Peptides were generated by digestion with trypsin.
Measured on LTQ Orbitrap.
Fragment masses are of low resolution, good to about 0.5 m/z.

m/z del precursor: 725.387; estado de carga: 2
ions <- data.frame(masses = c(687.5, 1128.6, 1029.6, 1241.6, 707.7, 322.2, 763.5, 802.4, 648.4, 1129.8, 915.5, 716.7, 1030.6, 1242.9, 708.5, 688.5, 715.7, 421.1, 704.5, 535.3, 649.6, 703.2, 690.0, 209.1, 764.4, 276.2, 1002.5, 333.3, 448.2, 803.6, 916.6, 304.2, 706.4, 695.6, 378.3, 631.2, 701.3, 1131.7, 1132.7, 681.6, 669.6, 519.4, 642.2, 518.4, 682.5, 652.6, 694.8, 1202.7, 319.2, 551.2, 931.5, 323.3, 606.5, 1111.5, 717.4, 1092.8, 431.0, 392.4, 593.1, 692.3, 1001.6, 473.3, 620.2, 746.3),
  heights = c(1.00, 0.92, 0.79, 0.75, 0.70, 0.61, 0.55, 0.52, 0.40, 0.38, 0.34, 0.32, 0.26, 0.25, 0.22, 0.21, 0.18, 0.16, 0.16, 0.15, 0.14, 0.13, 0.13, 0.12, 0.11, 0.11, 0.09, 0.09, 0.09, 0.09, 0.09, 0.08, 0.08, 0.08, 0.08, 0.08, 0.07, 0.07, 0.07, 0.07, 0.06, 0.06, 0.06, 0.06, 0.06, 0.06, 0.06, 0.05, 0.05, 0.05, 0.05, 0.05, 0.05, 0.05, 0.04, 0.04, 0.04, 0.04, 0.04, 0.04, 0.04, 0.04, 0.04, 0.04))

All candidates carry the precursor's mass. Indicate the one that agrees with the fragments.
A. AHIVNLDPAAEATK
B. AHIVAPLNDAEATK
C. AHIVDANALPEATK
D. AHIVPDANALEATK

AHIVNLDPAAEATK, choice A. Count of matched b and y ions: 22 for A, 16 for B, 13 for C and 16 for D.

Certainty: 99%
Assigned peaks: [(319.2, "y(3)"), (448.2, "y(4)"), (519.4, "y(5)"), (687.5, "y(7)"), (802.4, "y(8)"), (915.5, "y(9)"), (1029.6, "y(10)"), (1128.6, "y(11)"), (1241.6, "y(12)"), (690.0, "y(13)(2+)"), (209.1, "b(2)"), (322.2, "b(3)"), (535.3, "b(5)"), (648.4, "b(6)"), (763.5, "b(7)"), (931.5, "b(9)"), (1002.5, "b(10)"), (1131.7, "b(11)"), (1202.7, "b(12)"), (1111.5, "y(11)-17"), (304.2, "b(3)-18"), (518.4, "b(5)-17"), (746.3, "b(7)-17"), (716.7, "precursor-18(2+)"), (649.6, "b(6)+i"), (688.5, "y(7)+i"), (764.4, "b(7)+i"), (803.6, "y(8)+i"), (916.6, "y(9)+i"), (1030.6, "y(10)+i"), (1129.8, "y(11)+i")]